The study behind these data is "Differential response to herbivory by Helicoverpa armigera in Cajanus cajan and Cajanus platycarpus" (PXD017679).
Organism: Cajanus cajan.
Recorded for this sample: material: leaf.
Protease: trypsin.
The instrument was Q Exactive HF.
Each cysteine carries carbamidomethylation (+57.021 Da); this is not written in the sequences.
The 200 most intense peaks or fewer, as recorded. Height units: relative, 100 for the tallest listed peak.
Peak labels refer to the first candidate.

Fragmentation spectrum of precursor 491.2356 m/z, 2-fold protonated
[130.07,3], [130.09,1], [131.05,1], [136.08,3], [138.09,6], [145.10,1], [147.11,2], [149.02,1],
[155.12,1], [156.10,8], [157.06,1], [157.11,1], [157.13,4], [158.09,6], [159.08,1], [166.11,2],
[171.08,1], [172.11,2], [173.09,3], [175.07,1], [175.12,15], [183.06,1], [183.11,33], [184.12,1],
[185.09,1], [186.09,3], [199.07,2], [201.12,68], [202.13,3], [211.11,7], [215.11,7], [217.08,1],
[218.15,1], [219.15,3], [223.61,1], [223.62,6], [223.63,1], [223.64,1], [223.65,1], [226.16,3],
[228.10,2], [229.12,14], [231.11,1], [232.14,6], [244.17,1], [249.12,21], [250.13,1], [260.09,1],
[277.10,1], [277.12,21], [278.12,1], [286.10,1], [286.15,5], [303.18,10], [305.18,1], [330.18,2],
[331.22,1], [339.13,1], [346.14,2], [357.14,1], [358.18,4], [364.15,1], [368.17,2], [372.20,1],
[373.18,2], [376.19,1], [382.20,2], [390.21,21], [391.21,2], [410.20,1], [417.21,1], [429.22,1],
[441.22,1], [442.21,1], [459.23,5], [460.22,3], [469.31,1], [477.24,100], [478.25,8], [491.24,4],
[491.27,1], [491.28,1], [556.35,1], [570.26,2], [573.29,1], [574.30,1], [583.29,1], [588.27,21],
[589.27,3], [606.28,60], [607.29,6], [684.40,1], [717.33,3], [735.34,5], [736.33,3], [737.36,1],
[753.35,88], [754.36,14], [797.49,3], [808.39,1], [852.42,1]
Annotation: 175.12 y1 +R | 232.14 y2 +G | 303.18 y3 +A | 390.21 y4 +S | 477.24 y5 +S | 606.28 y6 +E | 753.35 y7 +F | 852.42 y8 +V | 229.12 b2 +EV | 376.19 b3 +F | 157.11 y1-18 | 158.09 y1-17 | 215.11 y2-17 | 286.15 y3-17 | 372.20 y4-18 | 373.18 y4-17 | 459.23 y5-18 | 460.22 y5-17 | 588.27 y6-18 | 735.34 y7-18 | 736.33 y7-17 | 368.17 y7-18^2 | 211.11 b2-18 | 358.18 b3-18 | 201.12 a2 | 157.06 internal SS-18 | 159.08 internal SA | 175.07 internal SS | 199.07 internal ES-18 | 217.08 internal ES | 249.12 internal FE-28 | 277.12 internal FE | 346.14 internal FES-18 | 364.15 internal FES | 202.13 a2+i | 250.13 internal FE-28+i | 278.12 internal FE+i | 391.21 y4+i | 478.25 y5+i | 589.27 y6-18+i | 607.29 y6+i | 754.36 y7+i
Proposed peptide: EVFESSAGR [99%]
PTMs: none | Elemental formula: C41H64N12O16 | Explained intensity: 80% | Cleavages seen: 8 of 8 | From protein: D-3-phosphoglycerate dehydrogenase (KK1_008047, A0A151U7Q0) | Protein positions: 105-113 | Organism: Cajanus cajan | Precursor neutral mass: 980.457 Da